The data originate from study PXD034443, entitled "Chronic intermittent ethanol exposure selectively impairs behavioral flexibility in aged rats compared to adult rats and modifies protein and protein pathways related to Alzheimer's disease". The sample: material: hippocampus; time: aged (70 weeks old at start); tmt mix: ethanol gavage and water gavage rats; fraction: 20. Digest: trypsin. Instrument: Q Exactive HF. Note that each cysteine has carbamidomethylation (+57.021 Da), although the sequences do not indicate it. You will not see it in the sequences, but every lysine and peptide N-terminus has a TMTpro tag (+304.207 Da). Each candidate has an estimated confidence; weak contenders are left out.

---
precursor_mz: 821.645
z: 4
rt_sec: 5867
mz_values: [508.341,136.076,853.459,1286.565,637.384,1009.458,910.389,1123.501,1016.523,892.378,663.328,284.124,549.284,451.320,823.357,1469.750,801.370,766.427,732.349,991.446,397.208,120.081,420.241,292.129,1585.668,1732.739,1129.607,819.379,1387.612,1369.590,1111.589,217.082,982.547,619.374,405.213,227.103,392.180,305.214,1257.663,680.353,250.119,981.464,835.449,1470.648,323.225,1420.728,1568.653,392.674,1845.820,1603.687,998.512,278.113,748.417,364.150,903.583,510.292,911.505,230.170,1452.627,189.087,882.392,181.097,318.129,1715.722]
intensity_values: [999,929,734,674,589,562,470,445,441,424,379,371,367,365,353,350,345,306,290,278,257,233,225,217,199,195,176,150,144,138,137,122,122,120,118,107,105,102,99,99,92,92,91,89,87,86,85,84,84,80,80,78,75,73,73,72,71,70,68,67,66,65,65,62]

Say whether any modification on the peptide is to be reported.
Yes. On the peptide: deamidation on N1.

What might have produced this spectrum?
N[Deamidated]ENCSVNYTTDFIYQLYSEEGK
Conf.: 0.99
Next best: none found

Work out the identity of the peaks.
508.341  y2+
136.076  imm(Y)
853.459  y5+
1286.565  b8+
637.384  y3+
1009.458  b6+
910.389  b5+
1123.501  b7+
1016.523  y6+
892.378  b5-H2O+
663.328  b3+
549.284  b2+
451.320  y1+
823.357  b4+
766.427  y4+
991.446  b6-H2O+
120.081  imm(F)
420.241  b1+
292.129  internal-YQ
1585.668  b11-H2O+
1732.739  b12-H2O+
1129.607  y7+
1387.612  b9+
1369.590  b9-H2O+
1111.589  y7-H2O+
217.082  internal-TD
619.374  y3-H2O+
405.213  internal-IYQ
305.214  cleaved tag
1257.663  y8+
250.119  internal-NY-CO
981.464  a6+
835.449  y5-H2O+
1470.648  b10-H2O+
1420.728  y9+
1845.820  b13-H2O+
1603.687  b11+
998.512  y6-H2O+
278.113  internal-NY
748.417  y4-H2O+
364.150  internal-TDF
189.087  internal-TD-CO
882.392  a5+
318.129  internal-TTD

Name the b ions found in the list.
b1, b2, b3, b4, b5, b6, b7, b8, b9 and b11.

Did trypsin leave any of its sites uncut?
The peptide contains none.